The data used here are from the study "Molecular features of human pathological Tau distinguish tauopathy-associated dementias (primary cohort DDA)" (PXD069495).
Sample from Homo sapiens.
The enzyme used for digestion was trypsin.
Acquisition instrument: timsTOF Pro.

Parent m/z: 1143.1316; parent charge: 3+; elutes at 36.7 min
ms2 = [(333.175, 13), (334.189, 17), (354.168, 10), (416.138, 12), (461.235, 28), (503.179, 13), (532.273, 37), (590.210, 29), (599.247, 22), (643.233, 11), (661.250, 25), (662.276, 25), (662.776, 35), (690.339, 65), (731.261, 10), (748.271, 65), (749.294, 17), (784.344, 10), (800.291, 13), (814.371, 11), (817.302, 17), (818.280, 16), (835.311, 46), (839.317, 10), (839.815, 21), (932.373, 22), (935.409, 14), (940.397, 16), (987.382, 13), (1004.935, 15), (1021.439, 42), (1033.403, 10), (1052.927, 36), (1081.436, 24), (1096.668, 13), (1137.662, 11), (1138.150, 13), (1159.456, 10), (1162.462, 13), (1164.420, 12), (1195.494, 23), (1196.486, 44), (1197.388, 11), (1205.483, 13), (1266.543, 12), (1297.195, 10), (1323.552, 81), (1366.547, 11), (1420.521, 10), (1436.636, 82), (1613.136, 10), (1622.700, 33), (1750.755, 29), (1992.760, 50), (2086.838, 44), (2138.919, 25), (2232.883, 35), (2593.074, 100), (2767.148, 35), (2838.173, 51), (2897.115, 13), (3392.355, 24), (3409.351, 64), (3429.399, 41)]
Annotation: 333.175 is y3 +EGK | 461.235 is y4 +Q | 532.273 is y5 +A | 690.339 is y7 +GT | 1021.439 is y10 +SDE | 1195.494 is y11 +C[+71.0371] | 1266.543 is y12 +A | 1323.552 is y13 +G | 662.276 is y13 2+ | 1436.636 is y14 +I | 1622.700 is y16 +GE | 1750.755 is y17 +Q | 940.397 is y18 2+ +E | 2593.074 is y24 | 2767.148 is y26 +SS | 2838.173 is y27 +A | 416.138 is b5 | 503.179 is b6 +S | 590.210 is b7 +S | 661.250 is b8 +A | 748.271 is b9 +S | 835.311 is b10 +S | 932.373 is b11 +P | 1033.403 is b12 +T | 1162.462 is b13 +E | 1420.521 is b15 +EE | 2232.883 is b23 | 643.233 is b8-H2O | 817.302 is b10-H2O | 2086.838 is b21-H2O | 662.776 is y13 2+ isotope
First choice: EGGGDSSASSPTEEEQEQGEIGAC[+71.0371]SDEGTAQEGK
Certainty: 99%
Elemental formula: C132H207N39O66S
Calculated monoisotopic mass: 3426.3761 Da
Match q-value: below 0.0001
Species: Homo sapiens